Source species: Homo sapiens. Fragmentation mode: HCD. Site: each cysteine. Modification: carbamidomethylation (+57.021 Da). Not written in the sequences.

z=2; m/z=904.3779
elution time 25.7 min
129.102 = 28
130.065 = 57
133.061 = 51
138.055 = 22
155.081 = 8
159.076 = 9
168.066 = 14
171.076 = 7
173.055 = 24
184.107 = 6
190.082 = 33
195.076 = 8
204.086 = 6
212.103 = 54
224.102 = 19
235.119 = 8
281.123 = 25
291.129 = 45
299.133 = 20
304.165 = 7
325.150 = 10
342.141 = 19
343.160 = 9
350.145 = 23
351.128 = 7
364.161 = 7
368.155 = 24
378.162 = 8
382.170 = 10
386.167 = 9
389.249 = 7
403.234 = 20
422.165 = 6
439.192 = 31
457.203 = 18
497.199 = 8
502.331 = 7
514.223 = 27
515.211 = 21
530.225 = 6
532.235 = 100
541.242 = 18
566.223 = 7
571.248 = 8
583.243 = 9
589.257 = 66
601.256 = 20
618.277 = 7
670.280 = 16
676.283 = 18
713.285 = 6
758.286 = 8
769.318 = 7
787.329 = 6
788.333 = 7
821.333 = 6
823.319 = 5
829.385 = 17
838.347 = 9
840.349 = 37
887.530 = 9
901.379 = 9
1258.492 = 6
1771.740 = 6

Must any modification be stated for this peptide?
No modification to report.

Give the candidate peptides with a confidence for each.
NPSSAGSWNSGSSGPGSTGN [0.99]

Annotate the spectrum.
532.235  y6
589.257  y7
212.103  b2
133.061  y1
291.129  y3
190.082  y2
439.192  b5-H2O
514.223  b6
281.123  b3-H2O
173.055  y2-NH3
368.155  b4-H2O
515.211  y6-NH3
601.256  b7
299.133  b3
457.203  b5
676.283  y8
343.160  internal PSSA
901.379  b9
386.167  b4
583.243  b7-H2O
159.076  internal SA
195.076  b2-NH3
378.162  y4
571.248  y7-H2O
155.081  internal GP
497.199  b6-NH3
769.318  b8-H2O
184.107  a2
787.329  b8

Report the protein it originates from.
Fibrinogen alpha chain (FGA, P02671), residues 288 to 307.

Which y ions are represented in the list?
y1, y2, y3, y4, y6, y7 and y8.

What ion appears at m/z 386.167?
m/z 386.167: b4, the first 4 residues (NPSS), charge 1+.